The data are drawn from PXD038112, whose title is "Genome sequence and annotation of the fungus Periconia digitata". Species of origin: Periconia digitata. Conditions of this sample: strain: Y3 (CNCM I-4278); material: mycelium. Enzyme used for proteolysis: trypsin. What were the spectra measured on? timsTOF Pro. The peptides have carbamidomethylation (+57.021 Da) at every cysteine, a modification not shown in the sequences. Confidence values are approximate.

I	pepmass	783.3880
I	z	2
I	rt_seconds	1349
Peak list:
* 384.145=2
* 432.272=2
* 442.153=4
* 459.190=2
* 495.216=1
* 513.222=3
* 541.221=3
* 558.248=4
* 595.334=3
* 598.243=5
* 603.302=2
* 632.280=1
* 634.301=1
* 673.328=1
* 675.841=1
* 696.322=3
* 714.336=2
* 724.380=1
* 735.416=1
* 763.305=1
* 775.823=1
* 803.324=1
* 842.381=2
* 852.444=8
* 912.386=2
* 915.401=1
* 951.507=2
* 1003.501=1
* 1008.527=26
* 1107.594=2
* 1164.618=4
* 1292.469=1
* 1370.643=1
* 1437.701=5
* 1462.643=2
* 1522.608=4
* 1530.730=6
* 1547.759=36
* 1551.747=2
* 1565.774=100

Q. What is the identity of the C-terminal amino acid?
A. Lysine, written K.

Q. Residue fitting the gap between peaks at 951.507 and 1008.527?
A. Measured gap 57.020 versus residue mass 57.021: a match to glycine (G).

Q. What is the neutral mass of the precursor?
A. A neutral mass of 1564.761 Da follows from (m/z − 1.00728) × 2.

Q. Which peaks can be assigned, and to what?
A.
y4	432.272
y5 +Y	595.334
y6 +E	724.380
y7 +Q	852.444
y8 +V	951.507
y9 +G	1008.527
y10 +V	1107.594
y11 +G	1164.618
y13(2+) +GE	675.841
y14 +S	1437.701
b6	558.248
b8 +GV	714.336
b4-18	384.145
b5-17	442.153
b6-17	541.221
b7-17	598.243
b8-18	696.322
precursor	1565.774

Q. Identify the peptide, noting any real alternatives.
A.
- QSGEGVGVQEYTALK, confident

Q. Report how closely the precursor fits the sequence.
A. The error is -7.6 ppm, given a calculated m/z of 783.3939.

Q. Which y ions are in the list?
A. y4, y5, y6, y7, y8, y9, y10, y11, y13 and y14.

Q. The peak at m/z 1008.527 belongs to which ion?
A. Assignment for m/z 1008.527: y9, i.e. the last 9 residues (GVQEYTALK), charge 1+.